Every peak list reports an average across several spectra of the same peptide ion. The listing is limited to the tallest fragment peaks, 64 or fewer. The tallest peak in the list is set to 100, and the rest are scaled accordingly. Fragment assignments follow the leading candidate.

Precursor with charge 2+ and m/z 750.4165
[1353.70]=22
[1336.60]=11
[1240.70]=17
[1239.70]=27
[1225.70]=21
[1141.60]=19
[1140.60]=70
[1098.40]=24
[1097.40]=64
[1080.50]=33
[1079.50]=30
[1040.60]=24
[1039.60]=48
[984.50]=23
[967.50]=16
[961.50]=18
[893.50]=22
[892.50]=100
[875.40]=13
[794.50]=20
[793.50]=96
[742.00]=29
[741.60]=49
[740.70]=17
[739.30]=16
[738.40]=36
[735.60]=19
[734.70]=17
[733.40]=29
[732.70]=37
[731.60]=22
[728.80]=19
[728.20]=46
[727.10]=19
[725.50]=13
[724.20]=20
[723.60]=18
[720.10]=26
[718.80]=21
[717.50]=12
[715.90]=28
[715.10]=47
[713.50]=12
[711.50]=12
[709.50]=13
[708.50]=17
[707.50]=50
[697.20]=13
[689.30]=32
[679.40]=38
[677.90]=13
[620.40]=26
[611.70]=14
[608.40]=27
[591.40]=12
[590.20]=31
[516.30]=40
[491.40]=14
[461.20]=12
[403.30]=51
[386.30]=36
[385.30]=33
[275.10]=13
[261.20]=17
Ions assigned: 261.20: b2+, 275.10: y2+, 385.30: y3-H2O+, 403.30: y3+, 461.20: b4+, 516.30: y4+, 608.40: b5+, 620.40: y10++, 679.40: y5+, 707.50: b6+, 708.50: b6+ isotope, 741.60: precursor-H2O++, 793.50: y6+, 794.50: y6+ isotope, 892.50: y7+, 893.50: y7+ isotope, 967.50: b8-NH3+, 984.50: b8+, 1039.60: y8+, 1040.60: y8+ isotope, 1140.60: y9+, 1141.60: y9+ isotope, 1225.70: b10+, 1239.70: y10+, 1240.70: y10+ isotope, 1353.70: b11+
Candidate peptides:
- FLVTFVNYLQQK, almost certain, 99%
Modifications: none
Elemental formula: C73H110N16O18
Calculated monoisotopic mass: 1498.8184 Da
Matched intensity: 50%
Protein match: Condensin complex subunit 3 (cnd3, Q10429)
Location: 60-71
Residues whose order the peaks leave open: F1-L2

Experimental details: The sample was sourced from Schizosaccharomyces pombe. Precursors were fragmented using CID. Fragments were measured at unit resolution, so match them within 0.5 m/z.